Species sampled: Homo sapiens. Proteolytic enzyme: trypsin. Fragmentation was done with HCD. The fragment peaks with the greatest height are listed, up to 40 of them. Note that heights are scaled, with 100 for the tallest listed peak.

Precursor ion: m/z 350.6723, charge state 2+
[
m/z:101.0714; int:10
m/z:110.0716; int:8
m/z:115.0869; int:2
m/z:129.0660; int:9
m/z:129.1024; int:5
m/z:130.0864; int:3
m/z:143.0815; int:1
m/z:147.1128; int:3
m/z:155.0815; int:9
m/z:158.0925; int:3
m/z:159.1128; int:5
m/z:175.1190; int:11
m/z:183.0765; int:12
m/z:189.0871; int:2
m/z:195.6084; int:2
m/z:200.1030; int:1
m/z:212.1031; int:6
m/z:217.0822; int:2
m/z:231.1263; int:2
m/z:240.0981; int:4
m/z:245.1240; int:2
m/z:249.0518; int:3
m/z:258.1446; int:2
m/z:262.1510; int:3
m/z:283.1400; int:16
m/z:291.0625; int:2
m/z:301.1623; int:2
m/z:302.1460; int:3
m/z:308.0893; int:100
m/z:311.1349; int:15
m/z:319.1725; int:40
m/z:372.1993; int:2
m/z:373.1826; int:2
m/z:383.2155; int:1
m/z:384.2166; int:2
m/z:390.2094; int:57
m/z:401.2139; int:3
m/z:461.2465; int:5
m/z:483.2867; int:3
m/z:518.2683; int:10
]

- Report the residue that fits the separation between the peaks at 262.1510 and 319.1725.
  For a gap of 57.0215, the match is glycine (G), with residue mass 57.0215.

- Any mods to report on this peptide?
  Yes; cyclisation to pyroglutamate on the N-terminus.

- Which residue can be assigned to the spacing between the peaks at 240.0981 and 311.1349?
  Observed difference: 71.0368. Matching residue: alanine (A). Residue mass: 71.0371.

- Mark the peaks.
  175.1190 = y1 +R, 262.1510 = y2 +S, 319.1725 = y3 +G, 390.2094 = y4 +A, 195.6084 = y4^2, 461.2465 = y5 +A, 231.1263 = y5^2, 518.2683 = y6 +G, 183.0765 = b2 +[-17.0265]-QA, 240.0981 = b3 +G, 311.1349 = b4 +A, 158.0925 = y1-17, 245.1240 = y2-17, 301.1623 = y3-18, 302.1460 = y3-17, 372.1993 = y4-18, 373.1826 = y4-17, 155.0815 = a2, 212.1031 = a3, 283.1400 = a4, 115.0869 = int. AA-28, 129.0660 = int. AG, 143.0815 = int. AA, 200.1030 = int. AGA, 101.0714 = immonium Q

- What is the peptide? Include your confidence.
  [-17.0265]-QAGAAGSR
Assignment confidence: 0.99